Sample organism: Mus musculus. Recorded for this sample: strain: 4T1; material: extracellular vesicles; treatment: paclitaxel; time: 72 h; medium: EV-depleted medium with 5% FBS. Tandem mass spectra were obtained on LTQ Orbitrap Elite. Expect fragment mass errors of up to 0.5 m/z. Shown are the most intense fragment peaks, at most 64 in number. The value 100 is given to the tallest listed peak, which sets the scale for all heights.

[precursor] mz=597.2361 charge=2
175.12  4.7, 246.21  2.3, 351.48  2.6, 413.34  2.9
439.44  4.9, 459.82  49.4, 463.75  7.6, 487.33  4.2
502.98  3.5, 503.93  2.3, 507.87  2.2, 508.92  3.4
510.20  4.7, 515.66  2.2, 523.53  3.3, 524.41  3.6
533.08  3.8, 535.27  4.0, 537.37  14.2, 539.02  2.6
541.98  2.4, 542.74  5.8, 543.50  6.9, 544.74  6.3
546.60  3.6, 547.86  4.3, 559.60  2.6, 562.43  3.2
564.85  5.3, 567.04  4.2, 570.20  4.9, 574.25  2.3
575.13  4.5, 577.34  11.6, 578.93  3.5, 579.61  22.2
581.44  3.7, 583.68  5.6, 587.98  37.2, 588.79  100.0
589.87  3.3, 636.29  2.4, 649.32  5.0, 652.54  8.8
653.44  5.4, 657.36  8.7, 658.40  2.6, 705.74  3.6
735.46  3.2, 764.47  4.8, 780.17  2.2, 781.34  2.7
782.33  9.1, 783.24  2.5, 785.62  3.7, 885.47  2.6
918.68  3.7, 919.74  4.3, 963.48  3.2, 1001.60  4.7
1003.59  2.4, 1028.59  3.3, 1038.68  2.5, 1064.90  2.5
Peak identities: 175.12 (y1 +R); 246.21 (y2 +A); 537.37 (y4 +QY); 652.54 (y5 +D); 781.34 (y6 +E); 459.82 (y7 2+ +H); 413.34 (b3 +C(cam)DH); 657.36 (b5 +ED); 764.47 (y6-NH3); 587.98 (p-H2O 2+); 658.40 (b5 M+1)
Likeliest peptide: C(cam)DHEDQYAR
ID confidence: very strong, 99%
Monoisotopic mass: 1192.4567 Da; Intensity explained: 30%; Bonds covered: 6 of 8; Source protein: Fermitin family homolog 1 (Fermt1, P59113); Residues: 455-463; Precursor neutral mass: 1192.458 Da; Order taken from the database: C1-D2, Q6-Y7